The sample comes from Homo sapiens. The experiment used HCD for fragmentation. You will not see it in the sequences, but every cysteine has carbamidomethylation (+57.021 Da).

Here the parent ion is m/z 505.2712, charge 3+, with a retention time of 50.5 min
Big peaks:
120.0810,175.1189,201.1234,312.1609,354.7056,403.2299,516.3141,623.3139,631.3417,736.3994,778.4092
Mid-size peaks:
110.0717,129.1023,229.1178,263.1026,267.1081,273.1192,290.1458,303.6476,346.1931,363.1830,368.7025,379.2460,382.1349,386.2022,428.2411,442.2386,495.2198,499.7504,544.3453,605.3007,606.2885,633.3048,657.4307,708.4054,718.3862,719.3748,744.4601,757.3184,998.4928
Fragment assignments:
175.1189	y1 +R
290.1458	y2 +D
403.2299	y3 +I
516.3141	y4 +I
631.3417	y5 +D
778.4092	y6 +F
379.2460	b3 +KIH
623.3139	b5 +ED
312.1609	b5(2+)
736.3994	b6 +I
368.7025	b6(2+)
442.2386	b7(2+) +F
998.4928	b8 +D
499.7504	b8(2+)
273.1192	y2-17
386.2022	y3-17
605.3007	b5-18
606.2885	b5-17
303.6476	b5-17(2+)
718.3862	b6-18
719.3748	b6-17
708.4054	a6
201.1234	internal DI-28
229.1178	internal DI
263.1026	internal FD
267.1081	internal HE
382.1349	internal HED
495.2198	internal IHED
110.0717	imm H
120.0810	imm F
ID: KIHEDIFDIIDR (high, 99%)
Modified residues: none
Elemental formula: C68H108N18O21
Error: -1.2 ppm
Matched intensity: 86%